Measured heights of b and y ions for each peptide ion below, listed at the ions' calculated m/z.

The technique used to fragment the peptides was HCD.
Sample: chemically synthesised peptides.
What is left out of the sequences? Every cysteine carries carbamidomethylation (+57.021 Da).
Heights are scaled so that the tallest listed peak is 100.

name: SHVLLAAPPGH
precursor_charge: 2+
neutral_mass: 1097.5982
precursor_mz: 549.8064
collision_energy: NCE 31
mz_values: [407.2037, 225.0982, 156.0768, 324.1666, 437.2507, 692.4090, 775.4461, 310.1510, 621.3719, 478.2408, 662.3621, 874.5145, 213.0982, 506.2903, 943.5359]
intensity_values: [100, 60, 52, 48, 23, 17, 17, 13, 13, 12, 12, 10, 4, 4, 4]
label: ["y4", "b2", "y1", "b3", "b4", "b7", "y8", "y3", "b6", "y5", "y7", "y9", "y2", "y10++", "b10"]

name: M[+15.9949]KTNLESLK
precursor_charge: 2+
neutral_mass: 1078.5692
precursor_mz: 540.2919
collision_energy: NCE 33
mz_values: [804.4462, 147.1128, 347.2289, 276.1376, 703.3985, 932.5411, 476.2715, 260.1969, 820.3869, 604.3123, 466.7742, 589.3555, 377.1853]
intensity_values: [100, 63, 28, 27, 25, 16, 13, 11, 11, 9, 8, 8, 6]
label: ["y7", "y1", "y3", "b2", "y6", "y8", "y4", "y2", "b7", "b5", "y8++", "y5", "b3"]

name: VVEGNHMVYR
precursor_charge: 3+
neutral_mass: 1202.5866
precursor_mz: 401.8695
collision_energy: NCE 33
mz_values: [568.2912, 437.2507, 353.1787, 175.1190, 338.1823, 503.2322, 705.3501, 876.4145, 438.7109, 199.1441, 552.7664, 1005.4571, 819.3930, 767.3505]
intensity_values: [100, 65, 52, 43, 35, 31, 31, 28, 26, 17, 16, 9, 6, 2]
label: ["y4", "y3", "y5++", "y1", "y2", "y8++", "y5", "y7", "y7++", "b2", "y9++", "y8", "y6", "b7"]

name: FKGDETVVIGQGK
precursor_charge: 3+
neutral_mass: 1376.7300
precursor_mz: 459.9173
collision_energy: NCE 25
mz_values: [502.2984, 601.3668, 389.2143, 777.3777, 678.3093, 876.4462, 301.1870, 251.6528, 204.1343, 577.2617, 700.4352, 339.6583, 332.1928, 276.1707, 438.7267, 448.2191, 147.1128, 350.7213]
intensity_values: [100, 88, 86, 65, 50, 24, 16, 10, 9, 7, 7, 6, 4, 3, 3, 3, 2, 1]
label: ["y5", "y6", "y4", "b7", "b6", "b8", "y6++", "y5++", "y2", "b5", "y7", "b6++", "y3", "b2", "b8++", "b4", "y1", "y7++"]

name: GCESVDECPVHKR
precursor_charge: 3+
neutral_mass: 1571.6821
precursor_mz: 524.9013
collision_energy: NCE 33
mz_values: [613.8010, 678.3223, 636.3940, 218.0594, 520.7507, 570.2849, 440.2728, 796.4247, 1040.4941, 463.2373, 398.7160, 175.1190, 303.2139, 925.4672, 318.7007, 347.1020, 539.3412, 434.1340, 1139.5626, 220.6400]
intensity_values: [100, 88, 83, 72, 69, 41, 29, 27, 27, 26, 25, 24, 18, 13, 11, 9, 6, 3, 3, 2]
label: ["y10++", "y11++", "y5", "b2", "y8++", "y9++", "y3", "y6", "y8", "y7++", "y6++", "y1", "y2", "y7", "y5++", "b3", "y4", "b4", "y9", "y3++"]

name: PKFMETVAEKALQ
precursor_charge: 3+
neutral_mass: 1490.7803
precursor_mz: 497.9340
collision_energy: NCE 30
mz_values: [659.3723, 147.0764, 588.3351, 734.3542, 260.1605, 459.2926, 758.4407, 226.1550, 330.1898, 367.6807, 633.3065, 616.8208, 673.3629, 833.4226, 373.2234, 379.7240, 417.2149, 504.2639, 697.8710, 859.4883, 331.1976, 581.3022, 904.4597, 1033.5023]
intensity_values: [100, 33, 32, 31, 22, 19, 11, 10, 10, 10, 10, 8, 8, 8, 5, 4, 4, 4, 3, 3, 2, 2, 2, 1]
label: ["y6", "y1", "y5", "b6", "y2", "y4", "y7", "b2", "y6++", "b6++", "b5", "b11++", "b12++", "b7", "b3", "y7++", "b7++", "b4", "y12++", "y8", "y3", "b10++", "b8", "b9"]

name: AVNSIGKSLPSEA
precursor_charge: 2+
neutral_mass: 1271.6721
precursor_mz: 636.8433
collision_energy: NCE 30
mz_values: [403.1823, 788.4149, 171.1128, 870.5043, 372.1878, 901.4989, 285.1557, 1102.5739, 988.5309, 757.4203, 219.0975, 306.1296, 516.2664, 485.2718, 670.3882]
intensity_values: [100, 75, 36, 32, 26, 25, 23, 20, 19, 12, 10, 6, 6, 5, 5]
label: ["y4", "y8", "b2", "b9", "b4", "y9", "b3", "y11", "y10", "b8", "y2", "y3", "y5", "b5", "b7"]

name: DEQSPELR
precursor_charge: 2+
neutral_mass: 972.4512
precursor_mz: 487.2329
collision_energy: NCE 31
mz_values: [601.3304, 514.2984, 729.3890, 245.0768, 288.2030, 257.6528, 175.1190, 373.1354, 417.2456, 460.1674, 301.1689]
intensity_values: [100, 94, 55, 40, 39, 25, 16, 14, 7, 5, 2]
label: ["y5", "y4", "y6", "b2", "y2", "y4++", "y1", "b3", "y3", "b4", "y5++"]

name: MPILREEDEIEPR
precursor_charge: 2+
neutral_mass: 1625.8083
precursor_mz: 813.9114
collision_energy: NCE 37
mz_values: [272.1717, 984.4819, 1355.6511, 175.1190, 643.3409, 1113.5245, 514.2984, 342.1846, 1016.4531, 1226.6085, 869.4550, 229.1005, 887.4105, 611.3698, 758.3679, 455.2686, 557.2659, 748.3912]
intensity_values: [100, 36, 27, 23, 21, 21, 11, 10, 10, 9, 6, 5, 5, 4, 4, 2, 2, 2]
label: ["y2", "b8", "b11", "y1", "y5", "b9", "y4", "b3", "y8", "b10", "b7", "b2", "y7", "b5", "y6", "b4", "b9++", "y12++"]

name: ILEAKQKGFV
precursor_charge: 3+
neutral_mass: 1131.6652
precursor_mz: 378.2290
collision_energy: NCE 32
mz_values: [777.4617, 450.2711, 118.0863, 510.2979, 389.2345, 706.4246, 578.3297, 265.1547, 453.7558, 906.5043, 227.1754, 353.7159]
intensity_values: [100, 87, 73, 68, 63, 57, 50, 45, 31, 29, 24, 22]
label: ["y7", "y4", "y1", "y9++", "y7++", "y6", "y5", "y2", "y8++", "y8", "b2", "y6++"]

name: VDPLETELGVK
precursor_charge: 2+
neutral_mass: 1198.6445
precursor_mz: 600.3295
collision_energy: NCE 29
mz_values: [493.2819, 775.4196, 985.5565, 888.5037, 646.3770, 215.1026, 416.2867, 550.7953, 147.1128, 303.2027, 1100.5834, 312.1554, 545.3293]
intensity_values: [100, 32, 21, 18, 11, 8, 4, 4, 3, 3, 3, 2, 2]
label: ["y9++", "y7", "y9", "y8", "y6", "b2", "y4", "y10++", "y1", "y3", "y10", "b3", "y5"]

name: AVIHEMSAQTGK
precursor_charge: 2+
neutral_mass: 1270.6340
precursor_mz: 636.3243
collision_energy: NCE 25
mz_values: [494.7295, 551.2715, 851.3928, 988.4517, 722.3502, 421.2558, 550.2984, 171.1128, 305.1819, 591.3097, 967.4666, 204.1343, 1101.5358, 284.1969, 504.2776, 681.3389, 600.8057, 1068.5143, 147.1128, 839.4080, 433.2405, 768.3709, 1125.5358, 484.2369]
intensity_values: [100, 79, 41, 36, 24, 19, 16, 14, 11, 11, 11, 10, 10, 6, 6, 6, 5, 5, 4, 4, 3, 3, 3, 1]
label: ["y9++", "y10++", "y8", "y9", "y7", "b4", "b5", "b2", "y3", "y6", "b9", "y2", "y10", "b3", "y5", "b6", "y11++", "b10", "y1", "b8", "y4", "b7", "b11", "b9++"]